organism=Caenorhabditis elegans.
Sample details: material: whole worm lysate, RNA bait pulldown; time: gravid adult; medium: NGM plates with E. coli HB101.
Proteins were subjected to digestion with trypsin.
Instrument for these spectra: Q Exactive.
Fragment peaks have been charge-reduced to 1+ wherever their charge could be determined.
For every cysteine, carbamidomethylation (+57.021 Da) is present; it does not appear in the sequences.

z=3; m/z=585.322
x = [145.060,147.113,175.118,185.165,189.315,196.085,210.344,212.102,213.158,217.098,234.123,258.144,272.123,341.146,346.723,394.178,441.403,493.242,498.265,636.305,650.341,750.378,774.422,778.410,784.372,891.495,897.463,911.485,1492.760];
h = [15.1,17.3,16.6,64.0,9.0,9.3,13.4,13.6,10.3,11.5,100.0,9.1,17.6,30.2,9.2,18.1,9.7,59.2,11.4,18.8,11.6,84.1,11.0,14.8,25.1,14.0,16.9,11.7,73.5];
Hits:
1. VIIEHGELLSGIVCSK (confidence 0.99)
Elemental formula: C77H132N20O24S
Calculated monoisotopic mass: 1752.9444 Da
Explained intensity: 44%
From protein: DNA-directed RNA polymerase II subunit RPB1 (ama-1, P16356)
Location: 622-637
Matched peaks: 750.378 is y7+, 185.165 is a2+, 493.242 is y4+, 394.178 is y3+, 147.113 is y1+, 145.060 is int. SG, 778.410 is b7+, 891.495 is b8+, 650.341 is y12++, 213.158 is b2+, 258.144 is int. LSG